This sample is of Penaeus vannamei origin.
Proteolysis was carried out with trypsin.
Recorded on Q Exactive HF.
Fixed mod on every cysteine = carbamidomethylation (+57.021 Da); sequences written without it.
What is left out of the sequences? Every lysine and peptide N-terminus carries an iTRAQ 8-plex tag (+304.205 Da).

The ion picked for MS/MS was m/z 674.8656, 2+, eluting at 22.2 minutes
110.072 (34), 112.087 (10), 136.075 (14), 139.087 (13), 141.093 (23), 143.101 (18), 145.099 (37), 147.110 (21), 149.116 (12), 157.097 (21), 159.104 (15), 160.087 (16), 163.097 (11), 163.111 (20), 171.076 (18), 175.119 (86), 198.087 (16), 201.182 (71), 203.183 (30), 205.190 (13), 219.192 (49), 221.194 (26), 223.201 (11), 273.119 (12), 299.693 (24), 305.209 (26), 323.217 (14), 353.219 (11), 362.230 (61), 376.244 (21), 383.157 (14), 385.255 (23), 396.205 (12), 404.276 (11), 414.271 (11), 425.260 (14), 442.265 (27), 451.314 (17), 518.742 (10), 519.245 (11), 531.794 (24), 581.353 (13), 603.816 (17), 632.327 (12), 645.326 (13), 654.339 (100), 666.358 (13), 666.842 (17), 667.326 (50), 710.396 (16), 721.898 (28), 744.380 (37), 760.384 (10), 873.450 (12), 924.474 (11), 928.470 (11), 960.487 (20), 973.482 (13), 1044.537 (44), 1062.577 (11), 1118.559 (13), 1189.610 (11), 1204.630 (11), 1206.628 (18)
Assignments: y1+ (175.119) | y3+ (425.260) | y7+ (973.482) | b1+ (376.244) | b5+ (924.474) | precursor-NH3++ (666.358) | H immonium (110.072) | R-NH3 immonium (112.087) | Y immonium (136.075) | intact tag (305.209)
Call: AQQYEHLR
Est. probability: 0.80
Other contenders: nothing close